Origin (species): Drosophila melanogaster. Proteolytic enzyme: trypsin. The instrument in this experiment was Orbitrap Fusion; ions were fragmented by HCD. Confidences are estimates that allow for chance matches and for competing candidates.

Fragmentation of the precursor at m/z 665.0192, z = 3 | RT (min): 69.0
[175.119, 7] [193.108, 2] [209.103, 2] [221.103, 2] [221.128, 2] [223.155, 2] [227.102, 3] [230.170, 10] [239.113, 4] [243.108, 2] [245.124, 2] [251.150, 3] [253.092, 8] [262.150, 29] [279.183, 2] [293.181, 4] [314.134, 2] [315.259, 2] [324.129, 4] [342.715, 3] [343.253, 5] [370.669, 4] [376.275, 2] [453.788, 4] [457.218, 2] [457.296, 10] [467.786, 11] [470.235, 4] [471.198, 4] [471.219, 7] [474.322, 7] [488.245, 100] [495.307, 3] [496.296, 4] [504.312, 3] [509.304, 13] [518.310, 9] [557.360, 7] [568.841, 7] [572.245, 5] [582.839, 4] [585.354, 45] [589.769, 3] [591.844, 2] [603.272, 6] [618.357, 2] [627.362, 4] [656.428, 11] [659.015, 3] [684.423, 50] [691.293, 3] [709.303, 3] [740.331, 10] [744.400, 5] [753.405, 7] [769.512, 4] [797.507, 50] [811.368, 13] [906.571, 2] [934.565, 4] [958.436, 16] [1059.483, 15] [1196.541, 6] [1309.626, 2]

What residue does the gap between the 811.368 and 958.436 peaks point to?
The gap equals 147.068 and corresponds to phenylalanine (F), which has a residue mass of 147.068.

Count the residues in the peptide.
A total of 15 residues.

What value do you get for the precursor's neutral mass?
1992.036 Da. Working: subtract the proton mass 1.00728 from the m/z, then multiply by 3.

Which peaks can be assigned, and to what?
y(1)+ 175.119, y(2)+ 262.150, y(4)+ 488.245, y(5)+ 603.272, y(6)+ 740.331, y(6)++ 370.669, y(7)+ 811.368, y(8)+ 958.436, y(9)+ 1059.483, y(10)+ 1196.541, y(11)+ 1309.626, b(1)+ 343.253, b(2)+ 457.296, b(3)+ 585.354, b(4)+ 684.423, b(5)+ 797.507, b(6)+ 934.565, b(6)++ 467.786, b(7)++ 518.310, b(8)++ 591.844, b(9)++ 627.362, b(11)++ 753.405, y(2)-NH3+ 245.124, y(4)-H2O+ 470.235, y(4)-NH3+ 471.219, y(10)-H2O++ 589.769, b(7)-H2O++ 509.304, b(8)-H2O++ 582.839, b(9)-H2O++ 618.357, b(11)-H2O++ 744.400, a(1)+ 315.259, a(3)+ 557.360, a(4)+ 656.428, a(5)+ 769.512, a(6)+ 906.571, precursor-H2O+++ 659.015, internal AH 209.103, internal HT-H2O 221.103, internal LH-CO 223.155, internal PE 227.102, internal HT 239.113, internal NQ 243.108, internal LH 251.150, internal HD 253.092, internal PES 314.134, internal AHD 324.129, internal HTFA 457.218, internal FAHD 471.198, whole tag 230.170

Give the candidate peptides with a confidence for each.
{"[+229.1629]-LNQVLHTFAHDPESR": "99%"}